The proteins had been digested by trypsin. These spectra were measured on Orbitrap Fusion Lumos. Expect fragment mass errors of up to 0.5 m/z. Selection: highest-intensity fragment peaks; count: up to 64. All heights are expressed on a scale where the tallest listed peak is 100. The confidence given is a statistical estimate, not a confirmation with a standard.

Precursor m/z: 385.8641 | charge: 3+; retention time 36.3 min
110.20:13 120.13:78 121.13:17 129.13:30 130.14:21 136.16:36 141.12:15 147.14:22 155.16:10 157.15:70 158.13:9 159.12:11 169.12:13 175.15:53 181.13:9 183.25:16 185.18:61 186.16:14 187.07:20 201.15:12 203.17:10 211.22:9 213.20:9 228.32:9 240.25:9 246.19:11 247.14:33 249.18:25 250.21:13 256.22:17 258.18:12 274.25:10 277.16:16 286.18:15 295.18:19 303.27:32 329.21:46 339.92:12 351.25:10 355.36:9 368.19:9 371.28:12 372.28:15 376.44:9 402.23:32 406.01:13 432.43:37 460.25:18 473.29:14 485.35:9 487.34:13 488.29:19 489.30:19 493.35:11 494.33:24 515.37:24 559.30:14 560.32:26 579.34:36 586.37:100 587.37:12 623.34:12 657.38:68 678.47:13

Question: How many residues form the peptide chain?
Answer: Its length is 9 residues.

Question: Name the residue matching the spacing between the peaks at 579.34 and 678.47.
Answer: Between the peaks lies a gap of 99.13, matching valine (V), for which the residue mass is 99.07.

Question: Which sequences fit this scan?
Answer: QYGEVFEKR (prob. 0.99)

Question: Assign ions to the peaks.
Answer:
120.13 → imm. F
136.16 → imm. Y
157.15 → y1-H2O
175.15 → y1
303.27 → y2
339.92 → y5++
432.43 → y3
579.34 → y4
678.47 → y5

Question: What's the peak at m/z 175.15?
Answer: The peak at m/z 175.15 is assigned to y1, which represents the last residue (R), charge 1+.

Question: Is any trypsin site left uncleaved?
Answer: The sequence shows 1: after K8.

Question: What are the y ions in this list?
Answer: y1, y2, y3, y4 and y5.